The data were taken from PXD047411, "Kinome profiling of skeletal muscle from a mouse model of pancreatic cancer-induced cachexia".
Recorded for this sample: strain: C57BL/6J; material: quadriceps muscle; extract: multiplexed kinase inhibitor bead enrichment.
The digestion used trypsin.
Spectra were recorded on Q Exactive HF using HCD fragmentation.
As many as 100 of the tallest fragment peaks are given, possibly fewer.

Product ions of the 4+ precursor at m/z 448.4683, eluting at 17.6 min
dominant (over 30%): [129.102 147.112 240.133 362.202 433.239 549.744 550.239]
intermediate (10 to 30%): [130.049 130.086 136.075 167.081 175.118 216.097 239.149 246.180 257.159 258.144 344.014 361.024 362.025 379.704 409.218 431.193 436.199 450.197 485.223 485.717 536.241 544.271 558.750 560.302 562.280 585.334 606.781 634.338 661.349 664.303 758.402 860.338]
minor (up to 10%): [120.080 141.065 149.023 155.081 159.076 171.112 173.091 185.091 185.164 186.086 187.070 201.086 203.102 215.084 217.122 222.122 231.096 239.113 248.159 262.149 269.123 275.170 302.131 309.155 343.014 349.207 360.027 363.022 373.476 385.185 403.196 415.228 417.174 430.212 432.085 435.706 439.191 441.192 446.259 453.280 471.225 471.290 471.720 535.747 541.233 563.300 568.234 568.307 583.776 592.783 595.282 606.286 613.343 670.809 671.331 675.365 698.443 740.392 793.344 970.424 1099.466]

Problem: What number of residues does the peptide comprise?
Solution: Its length is 15 residues.

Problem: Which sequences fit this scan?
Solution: QKYEETHAELEASQK
Confidence: almost certain

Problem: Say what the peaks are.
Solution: 129.102 y1-H2O | 550.239 b9-NH3²⁺ | 433.239 y4 | 147.112 y1 | 362.202 y3 | 240.133 b2-NH3 | 549.744 b9-H2O²⁺ | 136.075 Imm-Y | 130.086 y1-NH3 | 450.197 b7-NH3²⁺ | 544.271 y5-H2O | 258.144 y2-NH3 | 485.717 b8-NH3²⁺ | 606.781 b10-NH3²⁺ | 485.223 b8-H2O²⁺ | 216.097 int(SQ) | 239.149 b2-H2O | 562.280 y5 | 257.159 b2 | 558.750 b9²⁺ | 203.102 int(ET-CO) | 120.080 b2-H2O²⁺ | 415.228 y4-H2O | 159.076 int(AS) | 606.286 b10-H2O²⁺ | 1099.466 b9-NH3 | 275.170 y2 | 201.086 int(AE) | 403.196 b3-NH3 | 141.065 int(AS-H2O) | 173.091 y3-NH3²⁺ | 231.096 int(ET) | 239.113 int(TH) | 970.424 b8-NH3 | 439.191 int(ETHA) | 217.122 y4²⁺ | 675.365 y6 | 670.809 b11-H2O²⁺

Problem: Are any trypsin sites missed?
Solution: 1 missed: after K2.

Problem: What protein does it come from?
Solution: Myosin-2 (Myh2, G3UW82), residues 1465 to 1479 (shared; other genes: 1).